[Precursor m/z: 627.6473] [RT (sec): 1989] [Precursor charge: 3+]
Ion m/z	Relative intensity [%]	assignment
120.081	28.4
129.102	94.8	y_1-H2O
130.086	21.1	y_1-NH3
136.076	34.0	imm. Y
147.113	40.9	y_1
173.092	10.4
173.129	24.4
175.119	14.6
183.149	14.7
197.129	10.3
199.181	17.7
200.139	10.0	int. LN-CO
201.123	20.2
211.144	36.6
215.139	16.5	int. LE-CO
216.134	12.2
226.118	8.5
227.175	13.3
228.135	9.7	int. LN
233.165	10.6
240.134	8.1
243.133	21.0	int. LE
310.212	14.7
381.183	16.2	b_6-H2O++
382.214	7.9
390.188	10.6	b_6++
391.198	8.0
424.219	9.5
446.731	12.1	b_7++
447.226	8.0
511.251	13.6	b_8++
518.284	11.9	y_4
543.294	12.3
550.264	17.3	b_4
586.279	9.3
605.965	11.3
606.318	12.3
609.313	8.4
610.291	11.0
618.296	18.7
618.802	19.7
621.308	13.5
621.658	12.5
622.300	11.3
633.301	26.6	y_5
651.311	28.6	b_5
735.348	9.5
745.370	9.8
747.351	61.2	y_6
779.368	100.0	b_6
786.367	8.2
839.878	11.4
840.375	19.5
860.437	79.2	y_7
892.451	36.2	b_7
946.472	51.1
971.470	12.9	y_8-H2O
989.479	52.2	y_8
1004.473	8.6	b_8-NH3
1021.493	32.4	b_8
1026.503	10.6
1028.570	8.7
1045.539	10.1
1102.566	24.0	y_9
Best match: TRYETQLELNDELEK
P(correct): 99%
Runners-up: none in contention
PTMs: none; Mass error: +2.0 ppm; Matched intensity: 59%; Bond coverage: 9 of 14; Measured neutral mass: 1879.920 Da; Residues whose order the peaks leave open: T1-E4, E12-E14

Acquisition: Sample conditions: run type: standard. Fragmentation by HCD. Sample: chemically synthesised peptides.